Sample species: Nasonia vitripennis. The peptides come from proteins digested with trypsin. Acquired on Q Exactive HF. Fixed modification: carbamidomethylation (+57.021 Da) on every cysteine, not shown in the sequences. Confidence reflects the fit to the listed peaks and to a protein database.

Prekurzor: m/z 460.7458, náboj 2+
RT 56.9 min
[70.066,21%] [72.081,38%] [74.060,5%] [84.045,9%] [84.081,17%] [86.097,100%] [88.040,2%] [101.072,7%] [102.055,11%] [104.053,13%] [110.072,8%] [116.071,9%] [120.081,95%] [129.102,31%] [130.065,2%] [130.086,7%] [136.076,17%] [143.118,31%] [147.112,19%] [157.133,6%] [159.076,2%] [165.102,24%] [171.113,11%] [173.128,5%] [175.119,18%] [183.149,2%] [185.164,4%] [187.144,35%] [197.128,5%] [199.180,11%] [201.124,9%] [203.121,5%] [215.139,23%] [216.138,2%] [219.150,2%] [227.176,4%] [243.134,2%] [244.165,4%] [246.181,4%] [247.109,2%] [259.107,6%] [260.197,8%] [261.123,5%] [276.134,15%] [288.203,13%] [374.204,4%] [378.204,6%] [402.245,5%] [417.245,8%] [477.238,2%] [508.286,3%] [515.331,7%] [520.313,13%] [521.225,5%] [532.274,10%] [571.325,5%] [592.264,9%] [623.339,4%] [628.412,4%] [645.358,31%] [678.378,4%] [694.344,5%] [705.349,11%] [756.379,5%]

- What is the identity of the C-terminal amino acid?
  That is arginine (R).

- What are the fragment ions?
  y1	175.12
y2	288.20
y3	417.25
y4	532.27
y5	645.36
b2	276.13
y6-H2O++	378.20
b2-NH3	259.11
immonium E-H2O	84.05
immonium L/I	86.10
immonium D	88.04
immonium Q	101.07
immonium E	102.06
immonium F	120.08

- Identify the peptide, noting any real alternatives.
  FQLDELR
Est. probability: 99%

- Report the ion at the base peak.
  The peak at m/z 86.097 is immonium L/I: the immonium ion of leucine or isoleucine.